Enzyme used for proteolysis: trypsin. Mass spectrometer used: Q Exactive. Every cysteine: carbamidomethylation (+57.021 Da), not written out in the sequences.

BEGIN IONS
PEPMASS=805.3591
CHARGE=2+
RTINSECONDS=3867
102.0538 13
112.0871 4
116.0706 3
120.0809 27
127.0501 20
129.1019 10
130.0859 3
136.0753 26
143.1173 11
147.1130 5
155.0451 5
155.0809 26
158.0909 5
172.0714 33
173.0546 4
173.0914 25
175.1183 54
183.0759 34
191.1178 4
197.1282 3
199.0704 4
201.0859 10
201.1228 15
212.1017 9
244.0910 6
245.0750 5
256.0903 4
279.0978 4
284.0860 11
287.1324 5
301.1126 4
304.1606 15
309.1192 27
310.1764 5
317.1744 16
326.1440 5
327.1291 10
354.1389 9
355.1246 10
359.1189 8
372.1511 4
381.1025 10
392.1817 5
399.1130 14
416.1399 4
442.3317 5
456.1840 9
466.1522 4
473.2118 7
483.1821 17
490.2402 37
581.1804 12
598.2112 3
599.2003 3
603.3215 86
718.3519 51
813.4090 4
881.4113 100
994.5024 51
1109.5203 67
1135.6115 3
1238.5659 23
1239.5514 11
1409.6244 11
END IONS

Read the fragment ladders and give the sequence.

The precursor ion at m/z 805.3591 carries charge 2+, so its neutral mass is 1608.704 Da.

Take water plus a proton (19.018) as the start and read the y series from the C-terminus:
y1 175.1183: +156.1005 = R
y2 304.1606: +129.0423 = E
y3 490.2402: +186.0796 = W
y4 603.3215: +113.0813 = L/I
y5 718.3519: +115.0304 = D
y6 881.4113: +163.0594 = Y
y7 994.5024: +113.0911 = L/I
y8 1109.5203: +115.0179 = D
y9 1238.5659: +129.0456 = E
y11 1409.6244: +171.0585 = a gap that may be G + N (this step gives no order)
Intact peptide (MH+) less the final y ion: 200.09 = a gap that may be A + E (this step gives no order)

b series | from N-terminus | start H+ (1.007):
b2 201.0859: +200.0786 = a gap that may be A + E (this step gives no order)
b4 372.1511: +171.0652 = a gap that may be G + N (this step gives no order)

Result: (200.0786 Da)(171.0652 Da)EDLYDLWER, incomplete where a mass is shown. L is written for L/I.

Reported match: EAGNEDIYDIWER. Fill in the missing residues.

200.0786 Da is EA, whose residues add up to 200.080.
171.0652 Da is GN, whose residues add up to 171.064.
Peptide mass: 1608.706 Da (calculated).

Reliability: 99%
Peak annotations:
102.05  a1
112.09  immonium R-NH3
136.08  immonium Y
158.09  y1-NH3
172.07  internal-GN
173.09  a2
175.12  y1
183.08  b2-H2O
201.09  b2
244.09  internal-NE
245.08  internal-ED
279.10  internal-YD
287.13  y2-NH3
301.11  internal-GNE
304.16  y2
354.14  b4-H2O
355.12  b4-NH3
359.12  internal-NED
372.15  b4
392.18  internal-DIY
416.14  internal-GNED
473.21  y3-NH3
483.18  b5-H2O
490.24  y3
598.21  b6-H2O
599.20  b6-NH3
603.32  y4
718.35  y5
881.41  y6
994.50  y7
1109.52  y8
1238.57  y9
1409.62  y11